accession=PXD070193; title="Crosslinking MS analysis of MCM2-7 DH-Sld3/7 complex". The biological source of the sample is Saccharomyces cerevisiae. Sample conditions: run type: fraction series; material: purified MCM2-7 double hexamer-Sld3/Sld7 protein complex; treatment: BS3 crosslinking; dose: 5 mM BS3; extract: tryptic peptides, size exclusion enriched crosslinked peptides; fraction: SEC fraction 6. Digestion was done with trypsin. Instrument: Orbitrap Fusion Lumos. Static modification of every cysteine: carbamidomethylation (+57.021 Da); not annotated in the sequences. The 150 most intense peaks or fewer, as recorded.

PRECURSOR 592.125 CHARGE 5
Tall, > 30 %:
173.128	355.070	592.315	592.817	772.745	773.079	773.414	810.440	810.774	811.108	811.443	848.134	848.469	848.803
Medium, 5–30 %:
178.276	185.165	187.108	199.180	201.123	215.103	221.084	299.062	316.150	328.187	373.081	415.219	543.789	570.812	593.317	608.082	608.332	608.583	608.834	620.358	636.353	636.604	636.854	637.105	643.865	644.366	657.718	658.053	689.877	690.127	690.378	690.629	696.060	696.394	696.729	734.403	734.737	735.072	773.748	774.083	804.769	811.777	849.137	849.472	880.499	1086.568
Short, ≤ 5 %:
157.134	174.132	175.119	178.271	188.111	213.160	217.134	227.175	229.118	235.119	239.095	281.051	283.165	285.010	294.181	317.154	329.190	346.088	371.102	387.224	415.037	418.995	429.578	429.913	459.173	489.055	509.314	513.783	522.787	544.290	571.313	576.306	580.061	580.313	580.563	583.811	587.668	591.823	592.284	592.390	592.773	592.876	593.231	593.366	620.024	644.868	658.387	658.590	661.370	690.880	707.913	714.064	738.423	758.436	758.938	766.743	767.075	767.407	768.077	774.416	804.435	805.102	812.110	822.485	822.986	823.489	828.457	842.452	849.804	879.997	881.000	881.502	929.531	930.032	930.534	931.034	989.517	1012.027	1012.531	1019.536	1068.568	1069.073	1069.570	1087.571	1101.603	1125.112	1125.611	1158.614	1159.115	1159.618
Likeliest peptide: SIDVILDDDLVDKTKPGDRVNVVGVFK, probability 0.99
Modified residues: none; Chemical formula: C131H218N34O43; Share of listed intensity explained: 62%; Cleavages seen: 16 of 26; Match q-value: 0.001; Precursor neutral mass: 2955.589 Da
Matched peaks: 173.128 [a2] | 174.132 [a2 isotope] | 185.165 [internal-VI-CO] | 187.108 [internal-DV-CO] | 188.111 [internal-DV-CO isotope] | 199.180 [internal-IL-CO] | 201.123 [b2] | 213.160 [internal-VI] | 215.103 [internal-DV] | 227.175 [internal-IL] | 229.118 [internal-ID] | 294.181 [y2] | 316.150 [b3] | 317.154 [b3 isotope] | 328.187 [internal-IDV] | 329.190 [internal-IDV isotope] | 346.088 [internal-DDD] | 387.224 [a4] | 415.219 [b4] | 429.578 [y12+++] | 429.913 [y12+++ isotope] | 459.173 [internal-LDDD] | 509.314 [y9++] | 620.024 [y17+++] | 620.358 [y17+++ isotope] | 643.865 [y12++] | 644.366 [y12++ isotope] | 644.868 [y12++ 2nd isotope] | 657.718 [y18+++] | 658.053 [y18+++ isotope] | 658.387 [y18+++ 2nd isotope] | 696.060 [y19+++] | 696.394 [y19+++ isotope] | 696.729 [y19+++ 2nd isotope] | 707.913 [y13++] | 734.403 [y20+++] | 734.737 [y20+++ isotope] | 735.072 [y20+++ 2nd isotope] | 758.436 [y14++] | 758.938 [y14++ isotope] | 772.745 [y21+++] | 773.079 [y21+++ isotope] | 773.414 [y21+++ 2nd isotope] | 773.748 [y21+++ 3rd isotope] | 810.440 [y22+++] | 810.774 [y22+++ isotope] | 811.108 [y22+++ 2nd isotope] | 811.443 [y22+++ 3rd isotope] | 822.485 [y15++] | 822.986 [y15++ isotope] | 823.489 [y15++ 2nd isotope] | 848.134 [y23+++] | 848.469 [y23+++ isotope] | 848.803 [y23+++ 2nd isotope] | 849.137 [y23+++ 3rd isotope] | 879.997 [y16++] | 880.499 [y16++ isotope] | 881.000 [y16++ 2nd isotope] | 881.502 [y16++ 3rd isotope] | 929.531 [y17++] | 930.032 [y17++ isotope] | 930.534 [y17++ 2nd isotope] | 931.034 [y17++ 3rd isotope] | 1158.614 [y21++] | 1159.115 [y21++ isotope] | 1159.618 [y21++ 2nd isotope]